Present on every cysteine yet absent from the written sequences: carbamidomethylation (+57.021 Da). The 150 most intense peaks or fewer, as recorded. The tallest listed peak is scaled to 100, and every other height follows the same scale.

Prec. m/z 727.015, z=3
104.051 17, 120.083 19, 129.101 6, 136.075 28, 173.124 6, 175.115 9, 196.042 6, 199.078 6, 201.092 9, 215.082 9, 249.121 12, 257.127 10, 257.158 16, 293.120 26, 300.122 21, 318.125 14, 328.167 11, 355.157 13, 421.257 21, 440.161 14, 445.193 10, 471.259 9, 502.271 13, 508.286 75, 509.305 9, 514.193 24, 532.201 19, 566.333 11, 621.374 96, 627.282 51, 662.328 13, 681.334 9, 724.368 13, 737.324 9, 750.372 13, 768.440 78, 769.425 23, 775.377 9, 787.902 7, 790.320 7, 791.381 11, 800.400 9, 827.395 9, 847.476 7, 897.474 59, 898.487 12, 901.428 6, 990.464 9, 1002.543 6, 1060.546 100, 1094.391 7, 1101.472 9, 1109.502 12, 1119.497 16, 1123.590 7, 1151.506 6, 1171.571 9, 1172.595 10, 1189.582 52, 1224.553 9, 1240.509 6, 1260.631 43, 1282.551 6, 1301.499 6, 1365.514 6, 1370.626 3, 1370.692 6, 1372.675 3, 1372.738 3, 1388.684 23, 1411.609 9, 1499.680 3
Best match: ESTMTLQQAEYEFLSFVR
Confidence: near certain
Runners-up: -
Mods: none
Elemental formula: C97H147N23O32S
Calculated monoisotopic mass: 2178.0303 Da
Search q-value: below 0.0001
Neutral mass: 2178.023 Da
Matched peaks:
* 421.257 = y3
* 508.286 = y4
* 621.374 = y5
* 768.440 = y6
* 897.474 = y7
* 1060.546 = y8
* 1189.582 = y9
* 1260.631 = y10
* 1388.684 = y11
* 318.125 = b3
* 990.464 = b9
* 1119.497 = b10
* 1282.551 = b11
* 1411.609 = b12
* 257.158 = y2-17
* 1171.571 = y9-18
* 1370.692 = y11-18
* 750.372 = y12-17^2+
* 300.122 = b3-18
* 532.201 = b5-18
* 1101.472 = b10-18
* 471.259 = int TLQQ
* 104.051 = Imm-M
* 120.083 = Imm-F
* 136.075 = Imm-Y

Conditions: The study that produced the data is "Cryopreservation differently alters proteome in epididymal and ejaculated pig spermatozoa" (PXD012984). The specimen is from Sus scrofa domesticus. Recorded for this sample: material: spermatozoa. Cleaved with trypsin. Acquisition instrument: TripleTOF 5600.